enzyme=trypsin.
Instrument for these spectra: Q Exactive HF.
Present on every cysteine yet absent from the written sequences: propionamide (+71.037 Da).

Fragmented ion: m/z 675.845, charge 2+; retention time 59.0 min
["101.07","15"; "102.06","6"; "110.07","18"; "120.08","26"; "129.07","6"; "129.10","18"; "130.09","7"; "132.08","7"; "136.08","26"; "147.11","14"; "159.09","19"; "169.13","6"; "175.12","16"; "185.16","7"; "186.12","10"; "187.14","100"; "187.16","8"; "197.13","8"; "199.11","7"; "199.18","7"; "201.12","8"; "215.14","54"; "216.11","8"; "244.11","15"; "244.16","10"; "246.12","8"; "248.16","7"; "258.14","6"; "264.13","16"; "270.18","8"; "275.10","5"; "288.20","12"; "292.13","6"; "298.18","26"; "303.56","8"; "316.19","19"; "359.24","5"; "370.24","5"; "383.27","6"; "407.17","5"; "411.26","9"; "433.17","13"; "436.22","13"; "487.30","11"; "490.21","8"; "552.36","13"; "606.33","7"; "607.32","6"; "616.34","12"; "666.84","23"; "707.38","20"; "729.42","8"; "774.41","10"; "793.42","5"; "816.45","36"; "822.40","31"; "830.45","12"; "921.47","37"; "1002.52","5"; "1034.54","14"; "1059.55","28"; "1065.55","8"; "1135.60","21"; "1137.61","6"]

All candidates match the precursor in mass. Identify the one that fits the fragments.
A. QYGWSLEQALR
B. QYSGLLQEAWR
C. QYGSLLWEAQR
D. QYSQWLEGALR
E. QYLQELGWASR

A fits best. Compare the matched b and y ions: 10 for A, 3 for B, 4 for C, 5 for D and 3 for E.

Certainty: 0.99
Peaks accounted for:
101.07,a1
102.06,immonium E
136.08,immonium Y
159.09,immonium W
175.12,y1
264.13,a2
275.10,b2-NH3
288.20,y2
292.13,b2
359.24,y3
407.17,int(YGW)
487.30,y4
616.34,y5
666.84,prec-H2O²⁺
729.42,y6
816.45,y7
1002.52,y8
1059.55,y9
Probably mixed in: TLTIVDTGIGMTK/2 at m/z 675.37, with y1 147.11, b2 215.14, y2 248.16, y6 606.33, y7 707.38, y9 921.47, y10 1034.54, y11 1135.60